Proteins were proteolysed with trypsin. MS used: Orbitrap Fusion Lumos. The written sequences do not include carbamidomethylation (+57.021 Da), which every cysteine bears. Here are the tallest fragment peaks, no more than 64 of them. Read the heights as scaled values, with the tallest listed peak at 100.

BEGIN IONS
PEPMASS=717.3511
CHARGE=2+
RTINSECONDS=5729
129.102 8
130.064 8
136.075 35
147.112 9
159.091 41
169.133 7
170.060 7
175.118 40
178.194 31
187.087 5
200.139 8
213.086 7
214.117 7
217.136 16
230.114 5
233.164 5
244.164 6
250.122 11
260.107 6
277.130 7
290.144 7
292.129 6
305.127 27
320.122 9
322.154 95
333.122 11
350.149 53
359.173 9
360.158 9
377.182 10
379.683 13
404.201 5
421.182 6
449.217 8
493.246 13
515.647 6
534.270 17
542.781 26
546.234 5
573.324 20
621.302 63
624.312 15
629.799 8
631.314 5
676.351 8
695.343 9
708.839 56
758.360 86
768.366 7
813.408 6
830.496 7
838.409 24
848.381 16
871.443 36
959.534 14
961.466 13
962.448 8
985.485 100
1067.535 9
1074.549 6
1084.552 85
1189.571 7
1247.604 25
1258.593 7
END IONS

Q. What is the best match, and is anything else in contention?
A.
1) WYVNLHSLMDR, 0.99

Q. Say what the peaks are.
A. 175.12 y1; 290.14 y2; 421.18 y3; 534.27 y4; 621.30 y5; 758.36 y6; 379.68 y6^2; 871.44 y7; 985.49 y8; 493.25 y8^2; 1084.55 y9; 542.78 y9^2; 624.31 y10^2; 350.15 b2; 449.22 b3; 813.41 b6; 1067.54 y9-NH3; 546.23 b4-NH3; 322.15 a2; 708.84 prec-NH3^2; 214.12 int VN; 360.16 int LMD; 377.18 int YVN; 136.08 imm Y; 159.09 imm W

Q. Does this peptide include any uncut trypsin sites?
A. Missed sites: 0.

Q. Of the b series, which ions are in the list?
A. b2, b3 and b6.

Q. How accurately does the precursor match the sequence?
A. Calculation gives m/z 717.3534, hence an error of -3.1 ppm.